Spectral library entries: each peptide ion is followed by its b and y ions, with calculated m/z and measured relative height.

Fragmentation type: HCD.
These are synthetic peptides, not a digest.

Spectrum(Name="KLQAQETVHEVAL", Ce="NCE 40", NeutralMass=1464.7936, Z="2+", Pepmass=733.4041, mz_values=np.array([1035.558, 898.499, 799.431, 698.383, 582.804, 568.309, 518.283, 441.282, 400.219, 370.245, 242.186, 203.139, 132.102]), intensity_values=np.array([5, 100, 29, 12, 49, 16, 68, 9, 5, 24, 21, 17, 11]), label=["b9", "b8", "b7", "b6", "b10^2", "y5", "b9^2", "b4", "b7^2", "b3", "b2", "y2", "y1"])

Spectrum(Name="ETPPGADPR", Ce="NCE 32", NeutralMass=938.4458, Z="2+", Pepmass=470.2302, mz_values=np.array([709.363, 612.310, 553.262, 515.257, 458.236, 355.185, 306.659, 272.172, 231.098, 175.119]), intensity_values=np.array([9, 15, 1, 2, 1, 12, 4, 100, 2, 4]), label=["y7", "y6", "b6", "y5", "y4", "y7^2", "y6^2", "y2", "b2", "y1"])

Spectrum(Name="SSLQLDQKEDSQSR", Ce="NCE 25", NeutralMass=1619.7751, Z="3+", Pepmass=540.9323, mz_values=np.array([1205.576, 1092.492, 977.465, 900.479, 849.406, 772.384, 767.379, 723.863, 721.311, 667.321, 644.325, 616.294, 603.291, 592.269, 572.778, 546.749, 515.264, 489.236, 477.242, 450.743, 425.207, 416.214, 390.210, 296.638, 288.155, 262.151, 175.119, 175.071]), intensity_values=np.array([1, 1, 2, 1, 2, 3, 14, 83, 11, 93, 3, 1, 100, 15, 3, 43, 2, 21, 18, 1, 7, 12, 3, 1, 4, 3, 1, 19]), label=["y10", "y9", "y8", "b8", "y7", "b7", "y13^2", "y12^2", "y6", "y11^2", "b6", "b11^2", "y10^2", "y5", "b10^2", "y9^2", "b9^2", "y8^2", "y4", "b8^2", "y7^2", "b4", "y3", "y5^2", "b3", "y2", "y1", "b2"])

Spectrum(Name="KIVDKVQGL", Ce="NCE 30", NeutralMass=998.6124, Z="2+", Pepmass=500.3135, mz_values=np.array([871.525, 868.525, 811.504, 758.441, 659.372, 584.377, 544.345, 456.282, 434.766, 416.250, 406.255, 341.255, 317.182, 242.186, 189.123, 132.102]), intensity_values=np.array([39, 1, 4, 100, 25, 5, 11, 14, 3, 4, 5, 7, 11, 13, 8, 5]), label=["y8", "b8", "b7", "y7", "y6", "b5", "y5", "b4", "b8^2", "y4", "b7^2", "b3", "y3", "b2", "y2", "y1"])

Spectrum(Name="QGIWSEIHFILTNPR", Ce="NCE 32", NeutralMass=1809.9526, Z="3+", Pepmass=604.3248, mz_values=np.array([1326.716, 1239.684, 1110.642, 997.558, 860.499, 841.954, 813.444, 756.902, 713.430, 663.862, 620.346, 600.346, 555.825, 499.283, 487.262, 386.215, 299.171, 272.172, 186.087, 175.119]), intensity_values=np.array([3, 2, 6, 38, 100, 14, 12, 77, 77, 97, 12, 64, 18, 67, 34, 8, 20, 14, 18, 2]), label=["y11", "y10", "y9", "y8", "y7", "y14^2", "y13^2", "y12^2", "y6", "y11^2", "y10^2", "y5", "y9^2", "y8^2", "y4", "y3", "b3", "y2", "b2", "y1"])

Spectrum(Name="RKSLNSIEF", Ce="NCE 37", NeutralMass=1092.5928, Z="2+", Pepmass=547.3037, mz_values=np.array([928.521, 799.478, 686.394, 599.362, 485.319, 469.253, 464.764, 408.213, 400.243, 372.235, 343.701, 300.185, 295.129, 285.203, 166.086]), intensity_values=np.array([33, 50, 90, 40, 12, 3, 4, 3, 7, 5, 16, 3, 8, 4, 100]), label=["b8", "b7", "b6", "b5", "b4", "y8^2", "b8^2", "y3", "b7^2", "b3", "b6^2", "b5^2", "y2", "b2", "y1"])

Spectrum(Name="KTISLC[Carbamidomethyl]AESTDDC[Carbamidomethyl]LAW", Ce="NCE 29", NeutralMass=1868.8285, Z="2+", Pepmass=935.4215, mz_values=np.array([1594.709, 1481.625, 1321.594, 1206.567, 1091.540, 990.492, 903.460, 833.377, 797.858, 774.418, 741.316, 703.381, 661.301, 603.787, 543.350, 430.266, 389.218, 343.234, 276.134, 230.150, 205.097]), intensity_values=np.array([9, 16, 26, 15, 15, 20, 56, 7, 6, 30, 18, 30, 27, 10, 45, 13, 4, 18, 99, 6, 100]), label=["b14", "b13", "b12", "b11", "b10", "b9", "b8", "b15^2", "b14^2", "b7", "b13^2", "b6", "b12^2", "b11^2", "b5", "b4", "y3", "b3", "y2", "b2", "y1"])

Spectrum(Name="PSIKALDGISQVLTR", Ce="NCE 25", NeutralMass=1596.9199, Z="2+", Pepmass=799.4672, mz_values=np.array([1423.816, 1322.768, 1300.758, 1209.684, 1172.663, 1110.615, 1101.626, 988.542, 982.557, 895.525, 873.515, 816.494, 782.441, 750.941, 725.419, 712.411, 707.425, 703.410, 650.883, 616.378, 610.392, 497.308, 488.319, 426.271, 389.251, 298.176, 276.167, 185.092, 175.119]), intensity_values=np.array([3, 4, 12, 5, 62, 3, 43, 47, 3, 16, 100, 7, 4, 12, 83, 2, 26, 28, 31, 5, 28, 25, 3, 28, 7, 15, 6, 8, 5]), label=["b14", "b13", "y12", "b12", "y11", "b11", "y10", "y9", "b10", "b9", "y8", "y7", "b8", "y14^2", "b7", "b14^2", "y13^2", "y6", "y12^2", "y5", "b6", "b5", "y4", "b4", "y3", "b3", "y2", "b2", "y1"])

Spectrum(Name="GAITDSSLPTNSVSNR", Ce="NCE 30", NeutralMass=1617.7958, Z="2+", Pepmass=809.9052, mz_values=np.array([1377.661, 1276.613, 1161.586, 1074.554, 987.522, 874.438, 777.385, 745.373, 676.337, 632.289, 562.294, 545.257, 494.265, 475.262, 458.225, 437.723, 376.194, 343.198, 289.162, 242.150, 175.119]), intensity_values=np.array([10, 14, 12, 12, 12, 100, 4, 3, 3, 4, 4, 2, 2, 1, 3, 1, 7, 7, 1, 7, 2]), label=["y13", "y12", "y11", "y10", "y9", "y8", "y7", "b8", "y6", "b7", "y5", "b6", "y9^2", "y4", "b5", "y8^2", "y3", "b4", "y2", "b3", "y1"])

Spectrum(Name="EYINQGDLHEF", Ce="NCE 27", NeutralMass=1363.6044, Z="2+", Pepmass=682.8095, mz_values=np.array([1072.506, 959.422, 845.379, 717.320, 545.272, 536.757, 480.215, 432.188, 423.193, 406.197, 293.113, 166.086]), intensity_values=np.array([69, 100, 23, 59, 25, 10, 10, 33, 17, 10, 58, 47]), label=["y9", "y8", "y7", "y6", "y4", "y9^2", "y8^2", "y3", "y7^2", "b3", "b2", "y1"])

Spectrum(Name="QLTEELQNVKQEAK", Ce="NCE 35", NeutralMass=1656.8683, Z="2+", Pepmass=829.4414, mz_values=np.array([1416.733, 1315.685, 1186.643, 1057.600, 956.468, 944.516, 842.425, 816.457, 765.412, 714.367, 708.870, 702.414, 603.346, 601.283, 593.825, 529.304, 475.251, 472.240, 347.193, 343.198, 242.150, 218.150, 147.113]), intensity_values=np.array([54, 30, 39, 63, 3, 44, 3, 68, 9, 10, 15, 37, 100, 15, 3, 12, 58, 9, 27, 27, 71, 57, 38]), label=["y12", "y11", "y10", "y9", "b8", "y8", "b7", "y7", "y13^2", "b6", "y12^2", "y6", "y5", "b5", "y10^2", "y9^2", "y4", "b4", "y3", "b3", "b2", "y2", "y1"])

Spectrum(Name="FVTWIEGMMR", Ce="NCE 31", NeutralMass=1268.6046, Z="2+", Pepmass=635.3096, mz_values=np.array([1122.543, 1023.475, 922.427, 736.348, 623.264, 534.271, 494.221, 461.717, 437.200, 348.192, 306.159, 247.144, 175.119]), intensity_values=np.array([4, 100, 44, 77, 53, 2, 31, 2, 2, 12, 4, 35, 9]), label=["y9", "y8", "y7", "y6", "y5", "b4", "y4", "y7^2", "y3", "b3", "y2", "b2", "y1"])

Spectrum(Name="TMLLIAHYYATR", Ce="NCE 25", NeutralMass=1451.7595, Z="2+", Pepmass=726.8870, mz_values=np.array([1107.595, 994.510, 881.426, 810.389, 780.444, 676.363, 673.330, 610.843, 554.301, 510.267, 459.264, 441.217, 346.180, 233.095, 175.119]), intensity_values=np.array([28, 65, 100, 53, 8, 7, 11, 51, 38, 8, 51, 24, 70, 32, 9]), label=["y9", "y8", "y7", "y6", "b7", "y11^2", "y5", "y10^2", "y9^2", "y4", "b4", "y7^2", "b3", "b2", "y1"])

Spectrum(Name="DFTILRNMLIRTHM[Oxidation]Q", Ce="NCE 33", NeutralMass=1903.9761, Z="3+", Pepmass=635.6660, mz_values=np.array([991.503, 879.961, 860.462, 821.948, 806.443, 801.404, 771.424, 746.420, 737.914, 714.882, 688.320, 687.390, 658.340, 580.289, 496.255, 457.747, 364.150, 294.112, 263.103, 147.076]), intensity_values=np.array([3, 20, 5, 65, 53, 7, 28, 5, 4, 25, 3, 6, 8, 3, 3, 2, 18, 17, 32, 100]), label=["b8", "b14^2", "b7", "y13^2", "b13^2", "y6", "y12^2", "b6", "b12^2", "y11^2", "y5", "b11^2", "y10^2", "y9^2", "b8^2", "y7^2", "b3", "y2", "b2", "y1"])